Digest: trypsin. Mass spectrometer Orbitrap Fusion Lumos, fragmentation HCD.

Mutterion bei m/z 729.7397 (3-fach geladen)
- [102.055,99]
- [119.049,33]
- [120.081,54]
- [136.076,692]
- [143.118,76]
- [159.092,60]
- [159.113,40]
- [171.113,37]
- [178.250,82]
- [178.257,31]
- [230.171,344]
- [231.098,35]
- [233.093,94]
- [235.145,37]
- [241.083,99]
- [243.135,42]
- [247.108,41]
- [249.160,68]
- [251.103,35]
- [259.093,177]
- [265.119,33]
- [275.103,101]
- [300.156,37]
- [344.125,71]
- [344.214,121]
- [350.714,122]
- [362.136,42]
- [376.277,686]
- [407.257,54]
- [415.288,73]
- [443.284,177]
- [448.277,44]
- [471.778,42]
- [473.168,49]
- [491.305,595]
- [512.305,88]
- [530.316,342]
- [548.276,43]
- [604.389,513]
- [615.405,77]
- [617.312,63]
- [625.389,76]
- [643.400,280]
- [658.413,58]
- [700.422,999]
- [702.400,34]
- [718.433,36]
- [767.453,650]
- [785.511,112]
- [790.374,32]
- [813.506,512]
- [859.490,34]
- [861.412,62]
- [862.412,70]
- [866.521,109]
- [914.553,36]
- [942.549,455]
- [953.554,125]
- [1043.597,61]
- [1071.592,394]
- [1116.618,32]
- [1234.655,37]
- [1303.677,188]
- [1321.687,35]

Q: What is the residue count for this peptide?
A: Residue count: 15.

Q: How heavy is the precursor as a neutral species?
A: Take the m/z, subtract 1.00728, multiply what remains by 3, and you get 2186.197 Da.

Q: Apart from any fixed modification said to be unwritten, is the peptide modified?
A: Yes, the peptide bears a TMT 6/10/11-plex tag on the N-terminus and a TMT 6/10/11-plex tag on K15.

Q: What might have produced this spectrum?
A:
1. (+229.16)-NVSIGIEEYSVYLDK(+229.16)	0.99

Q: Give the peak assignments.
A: 102.055 -> immonium E, 136.076 -> immonium Y, 143.118 -> IG-CO internal, 171.113 -> IG internal, 230.171 -> tag ion, 231.098 -> EE-CO internal, 233.093 -> YS-H2O internal, 241.083 -> EE-H2O internal, 243.135 -> IE internal, 251.103 -> YS internal, 259.093 -> EE internal, 300.156 -> GIE internal, 344.214 -> b1, 376.277 -> y1, 415.288 -> a2, 443.284 -> b2, 491.305 -> y2, 512.305 -> b3-H2O, 530.316 -> b3, 604.389 -> y3, 615.405 -> a4, 625.389 -> b4-H2O, 643.400 -> b4, 700.422 -> b5, 767.453 -> y4, 785.511 -> a6, 813.506 -> b6, 866.521 -> y5, 914.553 -> a7, 942.549 -> b7, 953.554 -> y6, 1043.597 -> a8, 1071.592 -> b8, 1116.618 -> y7, 1234.655 -> b9, 1303.677 -> b10-H2O, 1321.687 -> b10

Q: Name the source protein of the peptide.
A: Agmatinase (Dhaf_0178, B8FZG3), residues 48 to 62.

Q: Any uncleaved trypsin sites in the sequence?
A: The peptide contains none.

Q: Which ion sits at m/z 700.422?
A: The ion b5 gives the peak at m/z 700.422; it corresponds to the first 5 residues (NVSIG), charge 1+.

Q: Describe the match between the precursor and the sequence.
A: Calculated m/z 729.7365 implies an error of +4.4 ppm.